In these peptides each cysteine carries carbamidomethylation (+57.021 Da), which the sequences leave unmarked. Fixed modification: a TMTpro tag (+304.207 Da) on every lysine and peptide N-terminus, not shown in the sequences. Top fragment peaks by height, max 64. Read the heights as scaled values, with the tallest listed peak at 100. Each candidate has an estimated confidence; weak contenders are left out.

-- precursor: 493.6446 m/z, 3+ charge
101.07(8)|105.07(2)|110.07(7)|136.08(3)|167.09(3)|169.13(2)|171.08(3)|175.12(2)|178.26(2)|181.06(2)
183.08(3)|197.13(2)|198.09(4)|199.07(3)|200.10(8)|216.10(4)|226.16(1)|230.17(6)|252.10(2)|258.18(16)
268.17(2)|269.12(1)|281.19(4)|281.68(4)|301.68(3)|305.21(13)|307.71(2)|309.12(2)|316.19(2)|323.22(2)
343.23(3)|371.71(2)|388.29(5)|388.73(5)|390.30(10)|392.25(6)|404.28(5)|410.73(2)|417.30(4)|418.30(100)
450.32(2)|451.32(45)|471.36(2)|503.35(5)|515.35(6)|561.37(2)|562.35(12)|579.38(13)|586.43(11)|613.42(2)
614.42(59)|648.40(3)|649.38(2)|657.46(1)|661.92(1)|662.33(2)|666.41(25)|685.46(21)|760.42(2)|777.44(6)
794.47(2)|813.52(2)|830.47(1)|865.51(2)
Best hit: LPVAQSQK, probability 99%
Modified residues: only the fixed ones; Chemical formula: C54[13C]14H117N13[15N]4O18; Share of listed intensity explained: 77%; Cleavages seen: 7 of 7; Species: Mus musculus; Precursor neutral mass: 1477.912 Da; Stretches of unproven order: none
Fragment assignments:
imm(Q)	101.07
internal-PV-CO	169.13
internal-PV	197.13
internal-QS-H2O	198.09
internal-AQ	200.10
internal-QS	216.10
y1++	226.16
internal-PVA	268.17
y2-NH3++	281.68
whole tag	305.21
y4-H2O++	388.73
a1	390.30
b1	418.30
y1	451.32
b2	515.35
y2-H2O	561.37
y2-NH3	562.35
y2	579.38
a3	586.43
b3	614.42
y3-H2O	648.40
y3-NH3	649.38
a4	657.46
y3	666.41
b4	685.46
y4-NH3	777.44
y4	794.47
b5	813.52
y5	865.51

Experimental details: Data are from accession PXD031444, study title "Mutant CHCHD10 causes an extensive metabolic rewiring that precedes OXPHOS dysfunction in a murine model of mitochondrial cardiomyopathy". Species sampled: Mus musculus. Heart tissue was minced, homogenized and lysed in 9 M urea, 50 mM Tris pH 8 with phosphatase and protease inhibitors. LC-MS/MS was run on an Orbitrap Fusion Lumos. Sample details: material: heart. Protease for the digest: trypsin. Instrument and fragmentation method: Orbitrap Fusion Lumos, HCD.